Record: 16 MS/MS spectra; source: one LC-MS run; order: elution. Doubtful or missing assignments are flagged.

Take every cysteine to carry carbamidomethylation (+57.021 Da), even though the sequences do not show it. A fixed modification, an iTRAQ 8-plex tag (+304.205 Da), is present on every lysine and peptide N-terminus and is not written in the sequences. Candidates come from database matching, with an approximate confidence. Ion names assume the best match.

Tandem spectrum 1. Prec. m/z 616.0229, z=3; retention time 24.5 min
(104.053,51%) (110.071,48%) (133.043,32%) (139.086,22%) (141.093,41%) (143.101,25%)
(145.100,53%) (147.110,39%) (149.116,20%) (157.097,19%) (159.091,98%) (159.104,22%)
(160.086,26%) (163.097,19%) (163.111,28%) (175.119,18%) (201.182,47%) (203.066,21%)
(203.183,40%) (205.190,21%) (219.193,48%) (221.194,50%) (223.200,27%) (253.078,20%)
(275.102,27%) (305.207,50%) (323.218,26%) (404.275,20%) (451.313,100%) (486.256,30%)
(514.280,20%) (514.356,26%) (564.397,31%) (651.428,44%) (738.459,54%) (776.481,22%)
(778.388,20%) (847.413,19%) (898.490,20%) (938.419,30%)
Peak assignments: 451.313 -> y_1 | 776.481 -> y_4 | 486.256 -> b_6^2+ | 110.071 -> imm. H
Candidates:
#1 HATVEEVPEVK: very low

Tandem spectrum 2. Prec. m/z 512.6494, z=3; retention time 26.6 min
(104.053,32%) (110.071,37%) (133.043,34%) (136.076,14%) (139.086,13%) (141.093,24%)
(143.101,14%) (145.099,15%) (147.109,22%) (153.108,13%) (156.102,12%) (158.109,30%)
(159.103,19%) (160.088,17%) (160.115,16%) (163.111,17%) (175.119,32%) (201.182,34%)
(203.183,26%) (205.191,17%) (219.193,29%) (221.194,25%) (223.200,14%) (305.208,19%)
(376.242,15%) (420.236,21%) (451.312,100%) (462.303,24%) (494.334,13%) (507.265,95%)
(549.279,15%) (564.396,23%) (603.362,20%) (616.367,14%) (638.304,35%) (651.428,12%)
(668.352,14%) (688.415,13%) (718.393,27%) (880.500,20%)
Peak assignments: no assignments
Candidates: no confident match

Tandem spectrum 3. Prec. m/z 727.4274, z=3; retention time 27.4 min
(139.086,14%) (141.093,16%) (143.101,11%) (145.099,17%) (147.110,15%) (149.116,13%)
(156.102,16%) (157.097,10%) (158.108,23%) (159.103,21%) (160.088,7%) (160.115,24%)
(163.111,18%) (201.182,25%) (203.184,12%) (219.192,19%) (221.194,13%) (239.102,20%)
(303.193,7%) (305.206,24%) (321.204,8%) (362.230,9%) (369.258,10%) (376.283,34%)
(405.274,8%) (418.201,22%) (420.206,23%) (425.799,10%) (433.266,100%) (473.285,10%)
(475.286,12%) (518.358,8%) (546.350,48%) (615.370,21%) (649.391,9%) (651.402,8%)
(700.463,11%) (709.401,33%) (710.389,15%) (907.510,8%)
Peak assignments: 907.510 -> y_5 | 369.258 -> b_1^2+ | 425.799 -> b_2^2+
Candidates:
#1 KIPNPDPEETK: low

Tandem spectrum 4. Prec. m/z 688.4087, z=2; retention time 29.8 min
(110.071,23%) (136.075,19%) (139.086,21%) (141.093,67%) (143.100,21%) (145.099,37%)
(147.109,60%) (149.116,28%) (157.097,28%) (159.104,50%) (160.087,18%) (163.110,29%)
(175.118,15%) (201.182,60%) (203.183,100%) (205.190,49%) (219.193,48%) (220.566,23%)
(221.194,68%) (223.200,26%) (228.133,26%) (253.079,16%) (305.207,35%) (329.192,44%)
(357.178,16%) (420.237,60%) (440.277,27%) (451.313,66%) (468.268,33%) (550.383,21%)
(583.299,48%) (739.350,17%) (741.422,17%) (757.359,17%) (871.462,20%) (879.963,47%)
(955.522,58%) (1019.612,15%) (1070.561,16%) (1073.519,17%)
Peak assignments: no assignments
Candidates: unidentified

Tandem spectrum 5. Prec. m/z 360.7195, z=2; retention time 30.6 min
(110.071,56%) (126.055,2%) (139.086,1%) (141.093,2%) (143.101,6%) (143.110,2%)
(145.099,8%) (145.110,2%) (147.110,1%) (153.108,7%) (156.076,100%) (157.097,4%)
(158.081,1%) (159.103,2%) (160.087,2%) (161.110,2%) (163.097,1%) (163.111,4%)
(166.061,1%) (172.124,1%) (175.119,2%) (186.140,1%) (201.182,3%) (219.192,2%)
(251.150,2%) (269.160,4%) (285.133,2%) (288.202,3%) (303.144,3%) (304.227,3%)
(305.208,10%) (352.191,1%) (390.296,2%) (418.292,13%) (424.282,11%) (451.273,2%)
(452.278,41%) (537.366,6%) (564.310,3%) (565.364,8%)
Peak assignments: no assignments
Candidates: none found

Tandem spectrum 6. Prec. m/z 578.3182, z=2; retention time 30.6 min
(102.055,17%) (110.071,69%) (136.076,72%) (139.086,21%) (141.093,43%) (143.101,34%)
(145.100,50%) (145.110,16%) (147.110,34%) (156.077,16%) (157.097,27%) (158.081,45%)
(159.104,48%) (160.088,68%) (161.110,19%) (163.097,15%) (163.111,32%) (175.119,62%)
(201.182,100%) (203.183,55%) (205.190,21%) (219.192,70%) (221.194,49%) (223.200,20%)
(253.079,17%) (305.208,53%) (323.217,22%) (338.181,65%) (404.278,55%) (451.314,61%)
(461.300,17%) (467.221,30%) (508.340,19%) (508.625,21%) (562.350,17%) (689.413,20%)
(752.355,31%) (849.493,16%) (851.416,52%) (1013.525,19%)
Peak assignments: 175.119 -> y_1 | 338.181 -> y_2 | 467.221 -> y_3 | 752.355 -> y_6 | 404.278 -> b_1 | 461.300 -> b_2 | 689.413 -> b_4 | 102.055 -> imm. E | 136.076 -> imm. Y
Candidates:
#1 VGLDEYR: low

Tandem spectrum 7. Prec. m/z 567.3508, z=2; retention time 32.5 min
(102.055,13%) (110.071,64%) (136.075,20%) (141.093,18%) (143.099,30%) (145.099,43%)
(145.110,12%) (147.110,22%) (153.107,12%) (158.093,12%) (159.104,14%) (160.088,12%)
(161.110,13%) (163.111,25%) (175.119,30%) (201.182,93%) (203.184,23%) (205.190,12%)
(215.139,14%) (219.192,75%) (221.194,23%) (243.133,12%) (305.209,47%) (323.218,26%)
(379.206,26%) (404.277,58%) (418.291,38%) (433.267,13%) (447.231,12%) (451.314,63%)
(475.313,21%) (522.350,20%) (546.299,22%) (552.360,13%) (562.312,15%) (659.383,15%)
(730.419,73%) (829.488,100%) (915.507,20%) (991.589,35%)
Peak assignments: 175.119 -> y_1 | 447.231 -> y_5 | 546.299 -> y_6 | 659.383 -> y_7 | 730.419 -> y_8 | 404.277 -> b_1 | 475.313 -> b_2 | 158.093 -> y_1-NH3
Candidates:
#1 VAIVTGGGR: high
Modifications: only the fixed ones; Formula: C42[13C]7H88N15[15N]O14; Intensity explained: 20%; Protein: Dehydrogenase/reductase (C7M84_017856, A0A423SJ75); Taxon: Penaeus vannamei; Stretches of unproven order: T5-G8

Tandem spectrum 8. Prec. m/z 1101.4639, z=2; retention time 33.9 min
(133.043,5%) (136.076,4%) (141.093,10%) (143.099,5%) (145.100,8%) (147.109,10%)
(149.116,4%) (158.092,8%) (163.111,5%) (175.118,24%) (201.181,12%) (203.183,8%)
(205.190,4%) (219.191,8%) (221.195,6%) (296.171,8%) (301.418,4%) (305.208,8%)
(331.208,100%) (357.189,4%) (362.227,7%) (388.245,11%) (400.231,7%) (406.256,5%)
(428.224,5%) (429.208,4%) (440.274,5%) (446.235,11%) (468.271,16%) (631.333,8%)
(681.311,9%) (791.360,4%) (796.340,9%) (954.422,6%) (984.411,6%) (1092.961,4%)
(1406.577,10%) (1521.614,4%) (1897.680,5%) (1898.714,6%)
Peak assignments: 175.118 -> y_1 | 331.208 -> y_3 | 446.235 -> y_4 | 984.411 -> y_8 | 1406.577 -> y_12 | 1521.614 -> y_13 | 406.256 -> b_1 | 681.311 -> b_3 | 796.340 -> b_4 | 954.422 -> b_6 | 158.092 -> y_1-NH3 | 428.224 -> y_4-H2O | 429.208 -> y_4-NH3 | 1092.961 -> parent-NH3^2+ | 133.043 -> imm. C(cam) | 136.076 -> imm. Y
Candidates:
#1 TCDDGTTYACFCDGVR: high
Modifications: only the fixed ones; Formula: C82[13C]7H136N25[15N]O33S3; Intensity explained: 55%; Protein: Uncharacterized protein (C7M84_024882, A0A3R7NAP1); Taxon: Penaeus vannamei; Stretches of unproven order: C2-D3, G5-T6, T7-Y8, A9-C12, G14-V15

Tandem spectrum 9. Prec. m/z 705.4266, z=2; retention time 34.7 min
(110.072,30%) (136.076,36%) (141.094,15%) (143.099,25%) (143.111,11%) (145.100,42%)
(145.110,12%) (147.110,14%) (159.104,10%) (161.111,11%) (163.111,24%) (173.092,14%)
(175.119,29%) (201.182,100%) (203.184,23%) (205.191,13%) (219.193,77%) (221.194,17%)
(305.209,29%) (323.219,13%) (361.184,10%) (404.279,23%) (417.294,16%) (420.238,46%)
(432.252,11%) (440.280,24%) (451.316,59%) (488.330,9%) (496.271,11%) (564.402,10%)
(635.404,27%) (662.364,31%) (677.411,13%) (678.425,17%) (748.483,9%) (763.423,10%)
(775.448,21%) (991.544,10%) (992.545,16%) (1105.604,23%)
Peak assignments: 451.316 -> y_1 | 635.404 -> y_3 | 748.483 -> y_4 | 420.238 -> b_1 | 662.364 -> b_3 | 775.448 -> b_4 | 305.209 -> whole tag
Candidates:
#1 DLELPSK: very low

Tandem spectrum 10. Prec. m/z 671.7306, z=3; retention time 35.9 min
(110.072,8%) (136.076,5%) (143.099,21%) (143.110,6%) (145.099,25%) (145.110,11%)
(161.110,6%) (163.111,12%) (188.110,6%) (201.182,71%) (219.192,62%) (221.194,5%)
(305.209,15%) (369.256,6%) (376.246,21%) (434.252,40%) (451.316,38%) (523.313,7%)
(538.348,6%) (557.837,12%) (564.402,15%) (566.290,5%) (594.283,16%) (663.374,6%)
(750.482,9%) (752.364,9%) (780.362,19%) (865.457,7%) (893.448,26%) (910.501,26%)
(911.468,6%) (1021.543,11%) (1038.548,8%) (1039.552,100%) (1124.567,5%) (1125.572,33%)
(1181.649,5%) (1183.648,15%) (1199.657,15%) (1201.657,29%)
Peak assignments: 451.316 -> y_1 | 538.348 -> y_2 | 369.256 -> b_1^2+ | 557.837 -> b_4^2+ | 136.076 -> imm. Y
Candidates:
#1 KYVDFVDSK: moderate

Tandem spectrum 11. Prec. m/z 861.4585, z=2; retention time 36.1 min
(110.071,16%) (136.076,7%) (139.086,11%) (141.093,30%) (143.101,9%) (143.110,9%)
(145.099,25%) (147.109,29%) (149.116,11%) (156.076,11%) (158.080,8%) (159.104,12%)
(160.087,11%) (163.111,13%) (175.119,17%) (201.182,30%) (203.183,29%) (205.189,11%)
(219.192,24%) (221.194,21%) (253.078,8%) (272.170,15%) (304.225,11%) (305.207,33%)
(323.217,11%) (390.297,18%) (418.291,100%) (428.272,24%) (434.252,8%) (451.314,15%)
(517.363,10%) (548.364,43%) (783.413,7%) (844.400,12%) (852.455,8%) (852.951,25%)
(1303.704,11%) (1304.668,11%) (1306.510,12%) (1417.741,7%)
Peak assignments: 175.119 -> y_1 | 272.170 -> y_2 | 428.272 -> y_3 | 418.291 -> b_1 | 517.363 -> b_2 | 390.297 -> a_1 | 852.455 -> parent-H2O^2+ | 852.951 -> parent-NH3^2+
Candidates:
#1 IVNFAESNDRPR: low

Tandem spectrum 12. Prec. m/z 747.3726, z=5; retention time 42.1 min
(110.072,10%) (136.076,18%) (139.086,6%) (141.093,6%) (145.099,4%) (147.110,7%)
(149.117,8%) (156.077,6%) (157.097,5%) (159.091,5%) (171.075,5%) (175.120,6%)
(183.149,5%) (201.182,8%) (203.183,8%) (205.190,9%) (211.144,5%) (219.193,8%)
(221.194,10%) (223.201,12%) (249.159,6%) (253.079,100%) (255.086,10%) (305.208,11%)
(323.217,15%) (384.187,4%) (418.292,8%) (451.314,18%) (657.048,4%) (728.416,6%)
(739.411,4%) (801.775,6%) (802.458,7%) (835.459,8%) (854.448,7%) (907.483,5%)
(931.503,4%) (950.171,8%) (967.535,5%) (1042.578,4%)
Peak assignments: no assignments
Candidates: not identified

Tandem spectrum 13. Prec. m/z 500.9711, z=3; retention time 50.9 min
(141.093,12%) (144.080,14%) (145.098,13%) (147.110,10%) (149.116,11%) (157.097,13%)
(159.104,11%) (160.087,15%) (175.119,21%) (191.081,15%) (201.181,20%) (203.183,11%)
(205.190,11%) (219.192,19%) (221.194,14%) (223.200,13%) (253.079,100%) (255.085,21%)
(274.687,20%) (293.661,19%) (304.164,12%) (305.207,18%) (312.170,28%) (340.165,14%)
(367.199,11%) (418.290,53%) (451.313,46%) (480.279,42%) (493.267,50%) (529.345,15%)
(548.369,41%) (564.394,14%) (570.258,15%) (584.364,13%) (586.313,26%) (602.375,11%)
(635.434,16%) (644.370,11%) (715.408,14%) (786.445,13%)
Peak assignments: 175.119 -> y_1 | 529.345 -> y_4 | 644.370 -> y_5 | 715.408 -> y_6 | 786.445 -> y_7 | 602.375 -> b_3 | 584.364 -> b_3-H2O
Candidates:
#1 LPSLAADIQIR: high
Modifications: only the fixed ones; Formula: C60[13C]7H117N18[15N]O19; Intensity explained: 12%; Protein: Xanthine dehydrogenase (C7M84_013571, A0A3R7NW33); Taxon: Penaeus vannamei; Stretches of unproven order: L1-S3, I8-I10

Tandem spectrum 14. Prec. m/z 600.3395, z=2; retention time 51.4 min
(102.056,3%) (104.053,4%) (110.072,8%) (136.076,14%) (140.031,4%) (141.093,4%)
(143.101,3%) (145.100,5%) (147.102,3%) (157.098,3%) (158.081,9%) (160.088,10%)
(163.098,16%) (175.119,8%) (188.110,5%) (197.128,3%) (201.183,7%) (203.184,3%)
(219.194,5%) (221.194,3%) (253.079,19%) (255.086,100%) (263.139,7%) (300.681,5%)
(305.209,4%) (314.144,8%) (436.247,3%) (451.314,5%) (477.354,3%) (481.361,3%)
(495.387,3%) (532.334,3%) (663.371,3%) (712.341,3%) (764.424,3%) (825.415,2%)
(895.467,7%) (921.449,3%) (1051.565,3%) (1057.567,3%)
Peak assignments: no assignments
Candidates: unknown

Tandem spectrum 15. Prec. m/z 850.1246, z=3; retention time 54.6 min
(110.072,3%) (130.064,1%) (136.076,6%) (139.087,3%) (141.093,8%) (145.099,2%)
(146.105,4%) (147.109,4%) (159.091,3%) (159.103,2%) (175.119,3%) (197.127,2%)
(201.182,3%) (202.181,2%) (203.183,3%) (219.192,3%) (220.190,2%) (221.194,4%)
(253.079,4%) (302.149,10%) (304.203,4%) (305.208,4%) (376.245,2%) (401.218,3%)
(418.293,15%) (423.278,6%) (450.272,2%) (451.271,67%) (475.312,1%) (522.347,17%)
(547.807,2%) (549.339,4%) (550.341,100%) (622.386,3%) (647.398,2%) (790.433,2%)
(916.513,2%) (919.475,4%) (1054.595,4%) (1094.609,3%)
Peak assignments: 175.119 -> y_1 | 1054.595 -> y_10 | 376.245 -> b_1
Candidates:
#1 ATDFQGITDQIPTAIAQNLAR: low

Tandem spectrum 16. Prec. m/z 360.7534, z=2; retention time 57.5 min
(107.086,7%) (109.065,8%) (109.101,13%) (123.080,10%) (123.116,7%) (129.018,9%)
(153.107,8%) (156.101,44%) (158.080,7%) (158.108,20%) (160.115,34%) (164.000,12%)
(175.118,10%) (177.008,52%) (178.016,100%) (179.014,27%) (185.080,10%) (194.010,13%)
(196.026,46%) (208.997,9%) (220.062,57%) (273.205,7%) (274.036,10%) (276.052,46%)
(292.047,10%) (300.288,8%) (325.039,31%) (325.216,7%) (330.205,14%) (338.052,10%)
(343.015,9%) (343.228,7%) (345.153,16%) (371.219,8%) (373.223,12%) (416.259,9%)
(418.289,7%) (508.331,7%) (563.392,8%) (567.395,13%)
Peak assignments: no assignments
Candidates: no confident match

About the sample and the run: Source organism: Penaeus vannamei. Experimental condition: material: hepatopancreas; treatment: white spot syndrome virus infection; time: 12 h post infection. Cleavage enzyme: trypsin. Instrument of acquisition: Q Exactive HF.